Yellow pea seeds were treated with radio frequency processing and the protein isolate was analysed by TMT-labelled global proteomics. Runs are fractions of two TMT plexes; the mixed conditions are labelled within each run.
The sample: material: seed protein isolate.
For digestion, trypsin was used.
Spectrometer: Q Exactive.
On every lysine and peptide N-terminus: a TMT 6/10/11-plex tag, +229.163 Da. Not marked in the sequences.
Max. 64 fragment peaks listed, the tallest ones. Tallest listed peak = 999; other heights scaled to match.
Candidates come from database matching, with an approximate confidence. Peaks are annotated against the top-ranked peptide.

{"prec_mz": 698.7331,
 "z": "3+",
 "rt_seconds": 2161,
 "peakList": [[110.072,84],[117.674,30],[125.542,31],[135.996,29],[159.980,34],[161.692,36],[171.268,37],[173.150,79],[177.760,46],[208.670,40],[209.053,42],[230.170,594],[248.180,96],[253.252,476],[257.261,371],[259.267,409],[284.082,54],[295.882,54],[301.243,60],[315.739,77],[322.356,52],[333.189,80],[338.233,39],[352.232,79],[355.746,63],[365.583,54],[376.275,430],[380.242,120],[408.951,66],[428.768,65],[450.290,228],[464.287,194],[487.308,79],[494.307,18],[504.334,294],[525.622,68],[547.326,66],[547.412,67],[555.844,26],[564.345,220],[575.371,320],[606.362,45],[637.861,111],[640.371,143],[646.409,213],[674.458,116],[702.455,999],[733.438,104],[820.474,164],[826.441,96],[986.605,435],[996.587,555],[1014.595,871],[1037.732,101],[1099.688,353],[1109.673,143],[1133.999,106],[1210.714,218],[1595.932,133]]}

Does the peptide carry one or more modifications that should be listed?
Yes. The peptide carries the following: oxidation on M8.

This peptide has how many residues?
A total of 14 residues.

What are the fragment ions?
376.275 y1
504.334 y2
575.371 y3
646.409 y4
733.438 y5
820.474 y6
702.455 b2
380.242 b3^2+
428.768 b4^2+
464.287 b5^2+
1014.595 b6
564.345 b7^2+
637.861 b8^2+
487.308 y2-NH3
996.587 b6-H2O
1109.673 b7-H2O
1210.714 b8-CH4SO
674.458 a2
986.605 a6
230.170 cleaved tag

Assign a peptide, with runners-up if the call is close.
KDGPASLM(ox)SSAAQK
Confidence: confident, 99%
Lower-ranked matches: none